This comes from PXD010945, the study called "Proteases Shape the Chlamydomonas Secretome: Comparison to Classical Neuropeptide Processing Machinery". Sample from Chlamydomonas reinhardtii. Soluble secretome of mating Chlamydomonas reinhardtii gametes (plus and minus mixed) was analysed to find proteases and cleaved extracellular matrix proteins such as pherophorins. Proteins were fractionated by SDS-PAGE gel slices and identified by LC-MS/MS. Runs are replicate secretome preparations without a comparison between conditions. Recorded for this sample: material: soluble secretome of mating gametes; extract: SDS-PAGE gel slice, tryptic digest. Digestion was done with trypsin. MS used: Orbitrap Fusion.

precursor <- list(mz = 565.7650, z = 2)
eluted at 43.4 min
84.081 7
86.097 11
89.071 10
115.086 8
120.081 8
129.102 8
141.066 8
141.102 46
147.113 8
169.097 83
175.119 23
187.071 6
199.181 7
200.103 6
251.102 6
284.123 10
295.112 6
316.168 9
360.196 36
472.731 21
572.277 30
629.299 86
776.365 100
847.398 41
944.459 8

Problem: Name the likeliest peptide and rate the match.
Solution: ADPAFGPDGQR, confident, 99%

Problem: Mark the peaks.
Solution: 776.365 [y7]; 629.299 [y6]; 169.097 [PA internal]; 141.102 [PA-CO internal]; 847.398 [y8]; 360.196 [y3]; 572.277 [y5]; 175.119 [y1]; 472.731 [y9(2+)]; 284.123 [b3]; 120.081 [immonium F]; 944.459 [y9]; 187.071 [b2]

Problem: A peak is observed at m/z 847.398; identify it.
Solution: The peak at m/z 847.398 is y8: the last 8 residues (AFGPDGQR), charge 1+.

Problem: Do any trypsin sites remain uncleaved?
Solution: It has none.

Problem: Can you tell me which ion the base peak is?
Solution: For m/z 776.365, the assignment is y7: the last 7 residues (FGPDGQR), charge 1+.

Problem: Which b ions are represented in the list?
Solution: b2 and b3.